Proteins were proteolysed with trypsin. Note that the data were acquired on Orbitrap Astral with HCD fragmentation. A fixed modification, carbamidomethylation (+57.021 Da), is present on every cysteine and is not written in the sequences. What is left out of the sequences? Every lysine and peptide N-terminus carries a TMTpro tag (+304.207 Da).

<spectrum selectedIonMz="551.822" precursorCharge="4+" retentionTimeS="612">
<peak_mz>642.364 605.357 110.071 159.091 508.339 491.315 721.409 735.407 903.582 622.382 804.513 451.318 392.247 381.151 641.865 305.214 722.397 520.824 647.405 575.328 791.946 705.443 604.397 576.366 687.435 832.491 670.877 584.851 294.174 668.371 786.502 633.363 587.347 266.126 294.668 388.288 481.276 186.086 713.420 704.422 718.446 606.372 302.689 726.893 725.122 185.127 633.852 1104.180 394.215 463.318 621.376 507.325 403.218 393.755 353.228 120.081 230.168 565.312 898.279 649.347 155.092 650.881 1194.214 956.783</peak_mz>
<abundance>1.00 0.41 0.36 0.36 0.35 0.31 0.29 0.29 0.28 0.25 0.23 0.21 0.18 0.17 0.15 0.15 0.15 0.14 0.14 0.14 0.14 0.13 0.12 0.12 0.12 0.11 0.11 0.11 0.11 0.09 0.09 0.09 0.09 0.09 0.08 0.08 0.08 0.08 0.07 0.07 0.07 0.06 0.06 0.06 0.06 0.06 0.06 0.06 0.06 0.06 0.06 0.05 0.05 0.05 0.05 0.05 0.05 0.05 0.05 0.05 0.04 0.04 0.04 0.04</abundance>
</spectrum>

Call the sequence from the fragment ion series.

The uncharged mass of the precursor at m/z 551.822 (4+) is 2203.259 Da.

Reading from the C-terminal end, the y series starts at water plus a proton (19.018):
y1 451.318: +432.300 = K(+304.21)
y2 508.339: +57.021 = G
y3 622.382: +114.043 = N
Gap from the last y ion to MH+: 1581.88 = a stretch of undetermined residues

b ladder, read from the N-terminal end, beginning with a proton (1.007):
b1 392.247: +391.240 = S with the terminal +304.21
b2 491.315: +99.068 = V
b3 604.397: +113.082 = L/I
b4 705.443: +101.046 = T
b5 804.513: +99.070 = V
b6 903.582: +99.069 = V

Between the cleavages of b 903.582 and y 622.382, by the precursor mass: 679.31 = a stretch of undetermined residues

These singly charged ions give only part of the sequence: SVLTVV[679.31]NGK. I and L are not distinguished.

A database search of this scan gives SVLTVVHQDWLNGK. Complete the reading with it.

Gap 679.31 -> HQDWL (679.308)
Its calculated mass is 2203.261 Da, and the precursor gives 2203.259.

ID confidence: high
Peak identities: 642.36 b9^2+ | 605.36 y3-17 | 110.07 immonium H | 159.09 immonium W | 508.34 y2 | 491.32 b2 | 735.41 b10^2+ | 903.58 b6 | 622.38 y3 | 804.51 b5 | 451.32 y1 | 392.25 b1 | 381.15 internal HQD | 305.21 intact tag | 520.82 b7^2+ | 791.95 b11^2+ | 705.44 b4 | 604.40 b3 | 687.44 b4-18 | 584.85 b8^2+ | 786.50 b5-18 | 633.36 b9-18^2+ | 266.13 internal HQ | 718.45 y4-17 | 726.89 b10-17^2+ | 633.85 b9-17^2+ | 463.32 a2